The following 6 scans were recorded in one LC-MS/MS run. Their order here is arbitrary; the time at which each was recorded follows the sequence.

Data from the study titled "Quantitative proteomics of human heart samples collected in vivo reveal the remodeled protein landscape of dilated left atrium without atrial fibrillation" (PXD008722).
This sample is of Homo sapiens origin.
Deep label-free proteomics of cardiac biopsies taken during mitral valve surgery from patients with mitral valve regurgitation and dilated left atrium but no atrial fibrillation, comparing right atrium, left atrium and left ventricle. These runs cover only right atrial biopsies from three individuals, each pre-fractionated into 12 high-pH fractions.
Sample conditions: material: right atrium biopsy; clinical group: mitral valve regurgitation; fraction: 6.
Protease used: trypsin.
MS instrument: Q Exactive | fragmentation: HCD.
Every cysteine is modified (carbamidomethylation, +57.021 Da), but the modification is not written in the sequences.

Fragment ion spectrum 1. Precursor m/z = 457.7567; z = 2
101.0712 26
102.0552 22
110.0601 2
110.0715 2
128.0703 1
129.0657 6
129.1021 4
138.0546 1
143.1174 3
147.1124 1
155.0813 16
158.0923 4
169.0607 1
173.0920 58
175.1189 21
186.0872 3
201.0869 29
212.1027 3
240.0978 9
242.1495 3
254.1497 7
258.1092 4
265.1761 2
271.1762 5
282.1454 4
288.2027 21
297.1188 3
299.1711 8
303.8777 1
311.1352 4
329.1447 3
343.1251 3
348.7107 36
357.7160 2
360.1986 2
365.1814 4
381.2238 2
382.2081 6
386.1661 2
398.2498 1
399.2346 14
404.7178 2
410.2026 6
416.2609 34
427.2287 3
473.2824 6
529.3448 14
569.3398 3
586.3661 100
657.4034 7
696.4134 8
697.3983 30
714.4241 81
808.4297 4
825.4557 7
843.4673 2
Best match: AEQGIQLR
Confidence: 99%
Fragment ions: 101.0712 (immonium Q); 102.0552 (immonium E); 158.0923 (y1-NH3+); 173.0920 (a2+); 175.1189 (y1+); 186.0872 (int. QG); 201.0869 (b2+); 240.0978 (int. EQ-H2O); 242.1495 (int. IQ); 258.1092 (int. EQ); 265.1761 (y4++); 271.1762 (y2-NH3+); 288.2027 (y2+); 299.1711 (int. QGI); 311.1352 (b3-H2O+); 329.1447 (b3+); 357.7160 (y6++); 386.1661 (b4+); 398.2498 (y3-H2O+); 399.2346 (y3-NH3+); 416.2609 (y3+); 427.2287 (int. QGIQ); 529.3448 (y4+); 569.3398 (y5-NH3+); 586.3661 (y5+); 697.3983 (y6-NH3+); 714.4241 (y6+); 825.4557 (y7-H2O+); 843.4673 (y7+)
Retention time: 17.8 min

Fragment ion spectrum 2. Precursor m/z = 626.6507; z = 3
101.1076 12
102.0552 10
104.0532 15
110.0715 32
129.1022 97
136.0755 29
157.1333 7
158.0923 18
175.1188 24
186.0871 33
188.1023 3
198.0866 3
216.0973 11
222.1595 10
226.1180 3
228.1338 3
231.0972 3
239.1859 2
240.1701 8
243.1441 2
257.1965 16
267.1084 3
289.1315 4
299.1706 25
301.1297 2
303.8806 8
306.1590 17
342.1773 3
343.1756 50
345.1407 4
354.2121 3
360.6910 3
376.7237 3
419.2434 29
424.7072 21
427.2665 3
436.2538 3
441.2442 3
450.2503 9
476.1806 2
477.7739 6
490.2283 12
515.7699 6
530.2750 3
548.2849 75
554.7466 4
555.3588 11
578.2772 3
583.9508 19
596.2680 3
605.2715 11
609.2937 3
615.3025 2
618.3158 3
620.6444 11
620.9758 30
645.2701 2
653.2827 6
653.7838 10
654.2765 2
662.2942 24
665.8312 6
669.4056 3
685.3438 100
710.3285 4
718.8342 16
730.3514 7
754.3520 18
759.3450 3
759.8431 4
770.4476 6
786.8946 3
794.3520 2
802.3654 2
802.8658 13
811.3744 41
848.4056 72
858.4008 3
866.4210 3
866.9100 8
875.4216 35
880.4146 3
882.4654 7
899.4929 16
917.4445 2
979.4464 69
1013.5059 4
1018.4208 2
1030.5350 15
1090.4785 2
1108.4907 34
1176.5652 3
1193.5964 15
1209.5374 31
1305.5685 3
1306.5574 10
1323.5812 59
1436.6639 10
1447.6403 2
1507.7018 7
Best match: KKNAINTEMYHEIMR
Confidence: 99%
Fragment ions: 101.1076 (a1+); 102.0552 (immonium E); 104.0532 (immonium M); 110.0715 (immonium H); 129.1022 (b2++); 136.0755 (immonium Y); 158.0923 (y1-NH3+); 175.1188 (y1+); 186.0871 (int. NA); 188.1023 (int. NT-CO); 198.0866 (int. NT-H2O); 216.0973 (int. NT); 228.1338 (int. IN); 231.0972 (int. TE); 239.1859 (b2-H2O+); 240.1701 (b2-NH3+); 243.1441 (int. KN); 257.1965 (b2+); 267.1084 (int. HE); 289.1315 (y2-NH3+); 299.1706 (int. NAI); 301.1297 (int. YH); 306.1590 (y2+); 343.1756 (y5++); 345.1407 (int. NTE); 354.2121 (b3-NH3+); 376.7237 (b7-H2O++); 419.2434 (y3+); 424.7072 (y6++); 427.2665 (int. KNAI); 441.2442 (b8-H2O++); 450.2503 (b8++); 476.1806 (int. NTEM); 490.2283 (y7++); 515.7699 (b9++); 530.2750 (y4-H2O+); 548.2849 (y4+); 554.7466 (y8++); 555.3588 (b5+); 583.9508 (y14+++); 596.2680 (y9-H2O++); 605.2715 (y9++); 620.6444 (precursor-H2O+++); 620.9758 (precursor-NH3+++); 653.2827 (y10-H2O++); 653.7838 (y10-NH3++); 662.2942 (y10++); 665.8312 (b11++); 669.4056 (b6+); 685.3438 (y5+); 710.3285 (y11-NH3++); 718.8342 (y11++); 730.3514 (b12++); 754.3520 (y12++); 770.4476 (b7+); 786.8946 (b13++); 802.3654 (y13-H2O++); 802.8658 (y13-NH3++); 811.3744 (y13++); 848.4056 (y6+); 866.4210 (y14-H2O++); 866.9100 (y14-NH3++); 875.4216 (y14++); 882.4654 (b8-NH3+); 899.4929 (b8+); 979.4464 (y7+); 1013.5059 (b9-NH3+); 1030.5350 (b9+); 1090.4785 (y8-H2O+); 1108.4907 (y8+); 1176.5652 (b10-NH3+); 1193.5964 (b10+); 1209.5374 (y9+); 1305.5685 (y10-H2O+); 1306.5574 (y10-NH3+); 1323.5812 (y10+); 1436.6639 (y11+); 1507.7018 (y12+)
Retention time: 25.7 min

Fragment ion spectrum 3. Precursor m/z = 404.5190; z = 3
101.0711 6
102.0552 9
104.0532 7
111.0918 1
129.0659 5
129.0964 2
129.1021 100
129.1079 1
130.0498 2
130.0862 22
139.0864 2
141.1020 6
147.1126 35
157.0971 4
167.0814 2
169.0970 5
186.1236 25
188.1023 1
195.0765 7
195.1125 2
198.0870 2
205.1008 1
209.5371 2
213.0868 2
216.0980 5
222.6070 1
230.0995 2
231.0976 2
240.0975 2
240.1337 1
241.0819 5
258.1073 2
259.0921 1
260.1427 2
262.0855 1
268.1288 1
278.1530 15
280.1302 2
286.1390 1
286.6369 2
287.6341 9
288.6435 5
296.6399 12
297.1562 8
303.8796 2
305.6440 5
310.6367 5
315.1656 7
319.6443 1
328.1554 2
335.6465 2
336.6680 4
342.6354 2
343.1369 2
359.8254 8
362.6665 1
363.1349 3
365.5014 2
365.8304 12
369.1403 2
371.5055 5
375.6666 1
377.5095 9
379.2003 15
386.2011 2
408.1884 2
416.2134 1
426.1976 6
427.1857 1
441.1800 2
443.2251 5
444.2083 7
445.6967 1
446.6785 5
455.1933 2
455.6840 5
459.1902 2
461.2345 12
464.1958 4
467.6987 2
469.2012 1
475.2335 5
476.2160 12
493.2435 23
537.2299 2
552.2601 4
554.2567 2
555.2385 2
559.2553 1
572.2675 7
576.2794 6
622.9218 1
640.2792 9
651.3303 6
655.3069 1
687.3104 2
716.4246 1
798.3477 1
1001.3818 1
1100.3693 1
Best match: GKEEQM(+15.99)NTMK
Confidence: 99%
Fragment ions: 101.0711 (immonium Q); 102.0552 (immonium E); 104.0532 (immonium M); 129.1021 (y1-H2O+); 130.0862 (y1-NH3+); 147.1126 (y1+); 169.0970 (b2-NH3+); 186.1236 (b2+); 222.6070 (b4++); 260.1427 (y2-H2O+); 278.1530 (y2+); 286.6369 (b5++); 297.1562 (b3-H2O+); 315.1656 (b3+); 363.1349 (int. M(+15.99)NT); 375.6666 (y6-H2O++); 379.2003 (y3+); 416.2134 (a4+); 426.1976 (b4-H2O+); 427.1857 (b4-NH3+); 444.2083 (b4+); 459.1902 (b8-NH3++); 467.6987 (b8++); 475.2335 (y4-H2O+); 476.2160 (y4-NH3+); 493.2435 (y4+); 554.2567 (b5-H2O+); 555.2385 (b5-NH3+); 572.2675 (b5+); 576.2794 (y5-CH4SO+); 640.2792 (y5+); 655.3069 (b6-CH4SO+)
Retention time: 2.1 min

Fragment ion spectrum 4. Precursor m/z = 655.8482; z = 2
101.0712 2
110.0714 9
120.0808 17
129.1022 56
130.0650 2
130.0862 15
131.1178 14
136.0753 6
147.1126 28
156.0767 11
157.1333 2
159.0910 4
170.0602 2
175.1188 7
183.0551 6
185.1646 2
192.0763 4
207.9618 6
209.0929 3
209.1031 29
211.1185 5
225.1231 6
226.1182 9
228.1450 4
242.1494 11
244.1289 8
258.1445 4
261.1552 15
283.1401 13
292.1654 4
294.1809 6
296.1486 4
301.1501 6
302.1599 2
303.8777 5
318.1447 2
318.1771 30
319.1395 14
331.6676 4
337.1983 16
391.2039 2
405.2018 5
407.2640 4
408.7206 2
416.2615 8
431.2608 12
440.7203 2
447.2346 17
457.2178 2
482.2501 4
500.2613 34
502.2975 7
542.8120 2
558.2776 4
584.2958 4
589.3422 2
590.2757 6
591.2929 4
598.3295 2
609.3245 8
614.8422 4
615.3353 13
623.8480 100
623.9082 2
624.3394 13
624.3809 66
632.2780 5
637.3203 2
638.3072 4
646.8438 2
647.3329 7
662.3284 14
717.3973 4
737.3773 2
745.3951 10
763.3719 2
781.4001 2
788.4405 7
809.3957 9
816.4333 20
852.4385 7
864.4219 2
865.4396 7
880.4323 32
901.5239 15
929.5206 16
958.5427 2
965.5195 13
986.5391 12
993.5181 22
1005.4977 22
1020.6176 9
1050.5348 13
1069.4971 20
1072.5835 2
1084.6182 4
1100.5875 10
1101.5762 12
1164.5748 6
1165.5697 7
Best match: RSSIM(+15.99)AFAIGNK
Confidence: 99%
Fragment ions: 120.0808 (immonium F); 129.1022 (y1-H2O+); 130.0862 (y1-NH3+); 147.1126 (y1+); 242.1494 (int. AIG); 244.1289 (y2-NH3+); 261.1552 (y2+); 301.1501 (y3-NH3+); 318.1771 (y3+); 331.6676 (b6++); 405.2018 (b7++); 431.2608 (y4+); 440.7203 (b8++); 482.2501 (y9-NH3++); 502.2975 (y5+); 591.2929 (b5+); 598.3295 (b6-CH4SO+); 623.8480 (precursor-CH4SO++); 646.8438 (precursor-H2O++); 647.3329 (precursor-NH3++); 662.3284 (b6+); 745.3951 (b7-CH4SO+); 781.4001 (a7+); 809.3957 (b7+); 816.4333 (b8-CH4SO+); 852.4385 (a8+); 880.4323 (b8+); 929.5206 (b9-CH4SO+); 965.5195 (a9+); 986.5391 (b10-CH4SO+); 993.5181 (b9+); 1050.5348 (b10+); 1100.5875 (b11-CH4SO+); 1164.5748 (b11+); 1165.5697 (b11+ 13C)
Retention time: 25.4 min

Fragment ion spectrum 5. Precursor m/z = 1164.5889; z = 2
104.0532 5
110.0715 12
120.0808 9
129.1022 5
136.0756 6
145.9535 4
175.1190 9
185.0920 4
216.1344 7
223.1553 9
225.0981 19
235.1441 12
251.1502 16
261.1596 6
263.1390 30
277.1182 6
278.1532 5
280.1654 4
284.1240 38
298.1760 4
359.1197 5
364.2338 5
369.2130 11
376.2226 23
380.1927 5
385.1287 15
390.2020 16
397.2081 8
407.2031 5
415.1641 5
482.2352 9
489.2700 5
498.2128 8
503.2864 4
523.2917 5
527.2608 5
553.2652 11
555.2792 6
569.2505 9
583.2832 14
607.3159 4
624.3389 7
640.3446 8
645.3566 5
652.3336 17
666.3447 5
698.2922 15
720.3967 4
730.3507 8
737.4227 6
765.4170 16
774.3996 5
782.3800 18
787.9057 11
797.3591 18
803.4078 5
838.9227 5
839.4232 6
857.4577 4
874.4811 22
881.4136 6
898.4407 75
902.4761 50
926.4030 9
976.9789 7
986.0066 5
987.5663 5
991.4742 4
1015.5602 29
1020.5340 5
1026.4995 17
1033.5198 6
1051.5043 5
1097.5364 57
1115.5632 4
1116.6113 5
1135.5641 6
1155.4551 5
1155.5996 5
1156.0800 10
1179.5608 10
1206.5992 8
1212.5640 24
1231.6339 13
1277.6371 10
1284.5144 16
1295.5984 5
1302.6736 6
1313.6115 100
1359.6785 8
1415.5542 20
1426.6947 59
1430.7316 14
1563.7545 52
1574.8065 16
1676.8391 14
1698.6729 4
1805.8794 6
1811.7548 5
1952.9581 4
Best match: VYLFELHITDAQPAFTGSYR
Confidence: 99%
Fragment ions: 110.0715 (immonium H); 120.0808 (immonium F); 136.0756 (immonium Y); 175.1190 (y1+); 223.1553 (int. LH-CO); 235.1441 (a2+); 251.1502 (int. LH); 261.1596 (int. LF); 263.1390 (b2+); 277.1182 (int. FE); 364.2338 (int. LHI); 376.2226 (b3+); 380.1927 (int. ELH); 390.2020 (int. LFE); 407.2031 (y3-H2O+); 482.2352 (y4+); 503.2864 (int. LFEL); 523.2917 (b4+); 527.2608 (int. FELH); 553.2652 (int. YLFE); 583.2832 (y5+); 607.3159 (b10-H2O++); 624.3389 (a5+); 652.3336 (b5+); 730.3507 (y6+); 737.4227 (a6+); 765.4170 (b6+); 782.3800 (y14++); 838.9227 (y15++); 839.4232 (y15++ 13C); 874.4811 (a7+); 881.4136 (y8-NH3+); 898.4407 (y8+); 902.4761 (b7+); 976.9789 (y17++); 987.5663 (a8+); 1015.5602 (b8+); 1026.4995 (y9+); 1033.5198 (y18++); 1097.5364 (y10+); 1116.6113 (b9+); 1156.0800 (precursor-NH3++); 1212.5640 (y11+); 1231.6339 (b10+); 1295.5984 (y12-H2O+); 1302.6736 (b11+); 1313.6115 (y12+); 1426.6947 (y13+); 1430.7316 (b12+); 1563.7545 (y14+); 1676.8391 (y15+); 1805.8794 (y16+); 1952.9581 (y17+)
Probably co-isolated: SHCIAEVENDEM(+15.99)PADLPSLAADFVESKDVCK, 3+, precursor 1164.86. Ions: 225.0981 (b2+); 385.1287 (b3+); 498.2128 (b4+); 569.2505 (b5+); 698.2922 (b6+); 797.3591 (b7+); 926.4030 (b8+); 1284.5144 (b11+)
Retention time: 53.6 min

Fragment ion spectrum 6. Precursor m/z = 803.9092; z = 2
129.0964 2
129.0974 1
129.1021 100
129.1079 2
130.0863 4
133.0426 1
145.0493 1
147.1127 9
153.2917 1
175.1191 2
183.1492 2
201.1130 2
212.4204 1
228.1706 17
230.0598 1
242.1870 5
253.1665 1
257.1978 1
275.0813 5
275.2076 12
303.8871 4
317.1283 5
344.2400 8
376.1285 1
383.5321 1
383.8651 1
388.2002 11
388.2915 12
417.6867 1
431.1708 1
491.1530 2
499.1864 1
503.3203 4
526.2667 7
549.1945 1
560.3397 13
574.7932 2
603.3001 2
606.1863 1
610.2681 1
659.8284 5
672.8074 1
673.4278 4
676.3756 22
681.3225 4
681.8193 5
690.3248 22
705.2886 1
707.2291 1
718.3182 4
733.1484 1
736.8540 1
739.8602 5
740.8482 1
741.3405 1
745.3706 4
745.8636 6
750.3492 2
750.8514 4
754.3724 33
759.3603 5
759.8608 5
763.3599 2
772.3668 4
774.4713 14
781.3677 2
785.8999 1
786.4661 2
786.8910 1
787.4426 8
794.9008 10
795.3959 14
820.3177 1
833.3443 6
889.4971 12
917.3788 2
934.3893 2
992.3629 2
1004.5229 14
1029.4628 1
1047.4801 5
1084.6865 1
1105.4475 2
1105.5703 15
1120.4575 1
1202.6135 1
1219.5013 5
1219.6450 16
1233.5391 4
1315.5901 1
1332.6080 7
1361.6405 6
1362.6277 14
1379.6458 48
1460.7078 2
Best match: VKCNTDDTIGDLKK
Confidence: 99%
Fragment ions: 129.1021 (y1-H2O+); 130.0863 (y1-NH3+); 133.0426 (immonium C(cam)); 147.1127 (y1+); 228.1706 (b2+); 242.1870 (int. LK); 257.1978 (y2-H2O+); 275.0813 (int. CN); 275.2076 (y2+); 376.1285 (int. CNT); 388.2002 (b3+); 388.2915 (y3+); 491.1530 (int. CNTD); 503.3203 (y4+); 560.3397 (y5+); 610.2681 (b11++); 673.4278 (y6+); 681.3225 (y12-H2O++); 681.8193 (y12-NH3++); 690.3248 (y12++); 718.3182 (b6+); 745.3706 (y13-H2O++); 745.8636 (y13-NH3++); 754.3724 (y13++); 774.4713 (y7+); 794.9008 (precursor-H2O++); 795.3959 (precursor-NH3++); 833.3443 (b7+); 889.4971 (y8+); 934.3893 (b8+); 1004.5229 (y9+); 1029.4628 (b9-H2O+); 1047.4801 (b9+); 1105.5703 (y10+); 1315.5901 (b12-NH3+); 1332.6080 (b12+); 1361.6405 (y12-H2O+); 1362.6277 (y12-NH3+); 1379.6458 (y12+); 1460.7078 (b13+)
Retention time: 15.3 min